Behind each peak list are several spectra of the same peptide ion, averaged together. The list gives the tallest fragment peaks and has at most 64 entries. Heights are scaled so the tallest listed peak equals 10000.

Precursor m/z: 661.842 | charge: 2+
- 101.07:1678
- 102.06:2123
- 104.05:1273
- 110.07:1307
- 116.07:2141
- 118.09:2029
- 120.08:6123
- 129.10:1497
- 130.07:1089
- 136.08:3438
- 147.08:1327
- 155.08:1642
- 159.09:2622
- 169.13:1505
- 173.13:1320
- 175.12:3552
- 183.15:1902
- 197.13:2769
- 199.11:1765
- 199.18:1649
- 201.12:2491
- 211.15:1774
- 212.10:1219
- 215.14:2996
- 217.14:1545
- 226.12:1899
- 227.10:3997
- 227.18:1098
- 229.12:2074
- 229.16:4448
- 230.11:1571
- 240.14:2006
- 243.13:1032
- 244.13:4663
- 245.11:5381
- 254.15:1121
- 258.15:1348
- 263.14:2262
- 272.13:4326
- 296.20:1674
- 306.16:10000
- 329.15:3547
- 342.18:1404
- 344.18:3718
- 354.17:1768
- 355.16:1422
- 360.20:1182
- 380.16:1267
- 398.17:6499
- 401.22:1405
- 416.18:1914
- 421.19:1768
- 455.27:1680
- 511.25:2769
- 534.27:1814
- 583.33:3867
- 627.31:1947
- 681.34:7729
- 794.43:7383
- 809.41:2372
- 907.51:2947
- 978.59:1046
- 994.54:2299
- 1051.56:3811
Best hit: (+43.01)-DLGSLIFIDMR - 70%; or (+43.01)-DLGSLLFIDMR - 30%
Interpreted peaks, taking the likeliest candidate:
- 101.07:1678 unassigned
- 102.06:2123 unassigned
- 104.05:1273 imm M
- 110.07:1307 unassigned
- 116.07:2141 unassigned
- 118.09:2029 unassigned
- 120.08:6123 imm F
- 129.10:1497 unassigned
- 130.07:1089 unassigned
- 136.08:3438 unassigned
- 147.08:1327 unassigned
- 155.08:1642 unassigned
- 159.09:2622 unassigned
- 169.13:1505 unassigned
- 173.13:1320 int(SL-CO)
- 175.12:3552 y1+
- 183.15:1902 unassigned
- 197.13:2769 unassigned
- 199.11:1765 unassigned
- 199.18:1649 int(LI-CO)
- 201.12:2491 int(SL)
- 211.15:1774 unassigned
- 212.10:1219 unassigned
- 215.14:2996 unassigned
- 217.14:1545 unassigned
- 226.12:1899 unassigned
- 227.10:3997 unassigned
- 227.18:1098 int(LI)
- 229.12:2074 int(ID)
- 229.16:4448 unassigned
- 230.11:1571 unassigned
- 240.14:2006 int(LGS-H2O)
- 243.13:1032 unassigned
- 244.13:4663 a2+
- 245.11:5381 unassigned
- 254.15:1121 unassigned
- 258.15:1348 int(LGS)
- 263.14:2262 unassigned
- 272.13:4326 b2+
- 296.20:1674 unassigned
- 306.16:10000 y2+
- 329.15:3547 b3+
- 342.18:1404 unassigned
- 344.18:3718 unassigned
- 354.17:1768 unassigned
- 355.16:1422 unassigned
- 360.20:1182 unassigned
- 380.16:1267 unassigned
- 398.17:6499 b4-H2O+
- 401.22:1405 unassigned
- 416.18:1914 b4+
- 421.19:1768 y3+
- 455.27:1680 unassigned
- 511.25:2769 b5-H2O+
- 534.27:1814 y4+
- 583.33:3867 unassigned
- 627.31:1947 unassigned
- 681.34:7729 y5+
- 794.43:7383 y6+
- 809.41:2372 unassigned
- 907.51:2947 y7+
- 978.59:1046 unassigned
- 994.54:2299 y8+
- 1051.56:3811 y9+

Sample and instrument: The biological material was derived from Escherichia coli. MS2 fragmentation method: HCD.